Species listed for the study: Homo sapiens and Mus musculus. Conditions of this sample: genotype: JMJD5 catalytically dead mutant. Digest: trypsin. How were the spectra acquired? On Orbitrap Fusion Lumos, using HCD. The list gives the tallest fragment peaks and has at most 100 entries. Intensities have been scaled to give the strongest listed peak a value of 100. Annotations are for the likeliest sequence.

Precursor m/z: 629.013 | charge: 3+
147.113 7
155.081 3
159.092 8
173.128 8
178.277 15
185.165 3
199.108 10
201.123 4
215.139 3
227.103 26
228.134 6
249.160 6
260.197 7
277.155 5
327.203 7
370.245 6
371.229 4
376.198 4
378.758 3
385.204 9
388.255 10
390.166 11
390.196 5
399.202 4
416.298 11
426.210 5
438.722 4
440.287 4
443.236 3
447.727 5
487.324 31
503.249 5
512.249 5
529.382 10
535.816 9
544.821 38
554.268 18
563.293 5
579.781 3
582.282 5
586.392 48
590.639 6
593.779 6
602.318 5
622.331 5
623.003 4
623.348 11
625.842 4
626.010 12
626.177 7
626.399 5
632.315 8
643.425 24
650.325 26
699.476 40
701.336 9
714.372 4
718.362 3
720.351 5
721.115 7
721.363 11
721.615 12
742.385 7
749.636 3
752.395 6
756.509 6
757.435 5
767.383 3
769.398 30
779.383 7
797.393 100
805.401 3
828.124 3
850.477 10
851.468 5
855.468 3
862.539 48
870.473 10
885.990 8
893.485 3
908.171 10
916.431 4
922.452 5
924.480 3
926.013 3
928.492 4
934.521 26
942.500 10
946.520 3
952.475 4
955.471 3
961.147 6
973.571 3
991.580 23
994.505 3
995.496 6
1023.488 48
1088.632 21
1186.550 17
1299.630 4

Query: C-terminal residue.
Lysine (K).

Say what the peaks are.
y1 +K	147.113
y2 +I	260.197
y3 +Q	388.255
y4 +V	487.324
y5 +V	586.392
y6 +L	699.476
y7 +Y	862.539
y8 +E	991.580
y9 +P	1088.632
y9^2	544.821
b5	563.293
b6 +S	650.325
b7 +F	797.393
b7^2	399.202
b8^2 +P	447.727
b9 +E	1023.488
b9^2	512.249
b10 +Y	1186.550
b10^2	593.779
b11 +L	1299.630
y3-18	370.245
y3-17	371.229
y8-18	973.571
y9-18^2	535.816
b6-18	632.315
b7-18	779.383
b7-18^2	390.196
b8-18^2	438.722
a6	622.331
a7	769.398
a9	995.496
precursor-18^3	623.003
int(PE-28)	199.108
int(PE)	227.103
int(VQ)	228.134
int(YL-28)	249.160
int(YL)	277.155
int(VVQ)	327.203
int(PEY)	390.166
int(LVVQ)	440.287
int(PEYL)	503.249
int(PEYLV)	602.318

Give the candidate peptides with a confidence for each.
TSRFASFPEYLVVQIK - confident